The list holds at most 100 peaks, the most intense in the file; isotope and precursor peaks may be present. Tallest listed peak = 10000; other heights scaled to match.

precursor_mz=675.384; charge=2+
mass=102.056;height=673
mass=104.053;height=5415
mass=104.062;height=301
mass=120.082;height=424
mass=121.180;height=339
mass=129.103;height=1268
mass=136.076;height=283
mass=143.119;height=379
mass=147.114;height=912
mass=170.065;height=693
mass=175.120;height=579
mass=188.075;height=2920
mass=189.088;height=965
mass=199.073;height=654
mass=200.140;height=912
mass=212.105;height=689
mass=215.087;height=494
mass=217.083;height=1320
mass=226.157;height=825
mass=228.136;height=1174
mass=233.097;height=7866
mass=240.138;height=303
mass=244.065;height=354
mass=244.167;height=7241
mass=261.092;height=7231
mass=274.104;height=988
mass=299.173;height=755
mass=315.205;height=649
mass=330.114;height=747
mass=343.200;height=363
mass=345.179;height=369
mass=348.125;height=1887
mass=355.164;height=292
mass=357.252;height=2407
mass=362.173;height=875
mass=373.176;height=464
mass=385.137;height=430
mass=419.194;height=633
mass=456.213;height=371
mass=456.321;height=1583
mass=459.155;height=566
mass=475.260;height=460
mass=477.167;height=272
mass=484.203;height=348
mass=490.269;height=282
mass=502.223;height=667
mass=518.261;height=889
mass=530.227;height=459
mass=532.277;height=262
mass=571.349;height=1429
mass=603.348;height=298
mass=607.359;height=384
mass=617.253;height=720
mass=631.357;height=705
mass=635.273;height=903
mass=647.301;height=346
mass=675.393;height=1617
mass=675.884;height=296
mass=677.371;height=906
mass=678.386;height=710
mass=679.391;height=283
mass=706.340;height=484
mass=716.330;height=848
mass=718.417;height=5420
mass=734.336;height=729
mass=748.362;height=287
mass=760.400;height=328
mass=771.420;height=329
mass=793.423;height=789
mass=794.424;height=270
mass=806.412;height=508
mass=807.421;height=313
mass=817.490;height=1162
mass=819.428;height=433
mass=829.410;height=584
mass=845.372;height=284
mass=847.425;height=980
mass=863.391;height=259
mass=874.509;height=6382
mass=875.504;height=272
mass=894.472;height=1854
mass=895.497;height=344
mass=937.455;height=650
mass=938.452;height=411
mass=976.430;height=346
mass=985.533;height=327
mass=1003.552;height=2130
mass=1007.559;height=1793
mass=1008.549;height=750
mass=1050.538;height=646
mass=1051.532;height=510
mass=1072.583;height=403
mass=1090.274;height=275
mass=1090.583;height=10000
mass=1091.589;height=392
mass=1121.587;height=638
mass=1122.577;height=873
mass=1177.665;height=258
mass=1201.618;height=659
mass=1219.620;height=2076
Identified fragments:
y1+ +R 175.12
y5+ 607.36
y7+ +DA 793.42
y8+ +T 894.47
y9+ +L 1007.56
y11+ +GI 1177.67
b4+ 343.20
b3-H2O+ 212.11
a4+ 315.21
Y immonium 136.08
y7+ iso1 794.42
First choice: ATGILTDAYGLVR
How sure: fairly confident
Modifications: none | Elemental formula: C60H100N16O19 | Calculated mass: 1348.7351 Da | Matched intensity: 7% | Bonds covered: 6 of 12 | Species: Acididesulfobacillus acetoxydans | Order not fixed by the main ion series: A1-T2, G3-I4, D7-A8, Y9-V12
Probably co-isolated: MESEGVFDVLPK [z=2] - y1+ 147.11, y2+ 244.17, b2+ 261.09, b3+ 348.13, y3+ 357.25, y4+ 456.32, b4+ 477.17, y5+ 571.35, y6+ 718.42, y7+ 817.49, y8+ 874.51, y9+ 1003.55, y10+ 1090.58, y11+ 1219.62

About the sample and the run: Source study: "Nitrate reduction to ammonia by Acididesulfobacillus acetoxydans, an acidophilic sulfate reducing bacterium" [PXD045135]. Species of origin: Acididesulfobacillus acetoxydans. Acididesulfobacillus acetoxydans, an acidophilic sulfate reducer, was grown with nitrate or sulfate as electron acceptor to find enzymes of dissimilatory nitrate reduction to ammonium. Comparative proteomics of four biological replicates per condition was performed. The sample: strain: DSM 29876; material: cells; medium: anoxic basal medium with glycerol and yeast extract; time: mid-exponential phase; treatment: nitrate as electron acceptor (20 mM nitrate). The enzyme used for digestion was trypsin. Mass spectrometer: Orbitrap Exploris 480. Fragmentation method: HCD.